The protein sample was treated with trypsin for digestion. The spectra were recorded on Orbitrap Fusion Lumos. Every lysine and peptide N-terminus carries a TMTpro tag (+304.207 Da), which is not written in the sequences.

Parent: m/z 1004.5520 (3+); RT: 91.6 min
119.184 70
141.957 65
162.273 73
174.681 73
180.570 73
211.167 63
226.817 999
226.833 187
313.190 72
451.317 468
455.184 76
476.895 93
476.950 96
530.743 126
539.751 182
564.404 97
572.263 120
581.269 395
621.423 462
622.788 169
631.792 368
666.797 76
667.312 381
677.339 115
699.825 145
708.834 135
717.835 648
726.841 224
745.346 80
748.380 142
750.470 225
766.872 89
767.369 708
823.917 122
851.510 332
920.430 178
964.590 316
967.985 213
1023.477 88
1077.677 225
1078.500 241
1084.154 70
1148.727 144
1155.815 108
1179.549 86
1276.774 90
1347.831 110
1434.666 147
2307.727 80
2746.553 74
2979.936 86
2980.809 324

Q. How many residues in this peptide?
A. Length: 25 residues.

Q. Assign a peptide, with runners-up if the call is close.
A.
- AN[Deamidated]DAAGDGTTTATVLAQAIITEGLK [0.95]

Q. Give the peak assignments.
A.
- 313.190: LAQ internal
- 451.317: y1
- 564.404: y2
- 621.423: y3
- 677.339: b4
- 748.380: b5
- 750.470: y4
- 851.510: y5
- 920.430: b7
- 964.590: y6
- 1077.677: y7
- 1078.500: b9
- 1148.727: y8
- 1179.549: b10
- 1276.774: y9
- 1347.831: y10
- 1434.666: b13-H2O

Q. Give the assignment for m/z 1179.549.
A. The peak at m/z 1179.549 is b10: the first 10 residues (ANDAAGDGTT), charge 1+.

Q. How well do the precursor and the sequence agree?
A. The error is +0.7 ppm, given a calculated m/z of 1004.5513.

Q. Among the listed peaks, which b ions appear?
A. b4, b5, b7, b9 and b10.